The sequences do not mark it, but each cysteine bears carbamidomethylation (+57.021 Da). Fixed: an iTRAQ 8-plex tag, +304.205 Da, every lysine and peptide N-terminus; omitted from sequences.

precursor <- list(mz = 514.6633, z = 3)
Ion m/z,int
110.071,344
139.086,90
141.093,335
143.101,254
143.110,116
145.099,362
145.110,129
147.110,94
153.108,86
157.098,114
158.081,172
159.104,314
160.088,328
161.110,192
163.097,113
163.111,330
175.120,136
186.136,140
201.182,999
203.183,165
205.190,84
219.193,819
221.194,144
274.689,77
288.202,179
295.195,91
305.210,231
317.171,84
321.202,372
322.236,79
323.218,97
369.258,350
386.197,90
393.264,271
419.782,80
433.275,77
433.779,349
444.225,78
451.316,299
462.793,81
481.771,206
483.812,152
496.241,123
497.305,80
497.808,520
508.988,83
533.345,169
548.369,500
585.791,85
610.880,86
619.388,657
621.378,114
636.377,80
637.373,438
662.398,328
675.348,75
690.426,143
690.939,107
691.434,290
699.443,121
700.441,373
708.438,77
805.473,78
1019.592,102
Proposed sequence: unidentified
Measured neutral mass: 1540.968 Da

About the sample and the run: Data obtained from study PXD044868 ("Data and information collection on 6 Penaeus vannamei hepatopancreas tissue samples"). Sampled organism(s): Penaeus vannamei. Conditions of this sample: material: hepatopancreas; treatment: white spot syndrome virus infection; time: 12 h post infection. Digestion protease: trypsin. MS used: Q Exactive HF.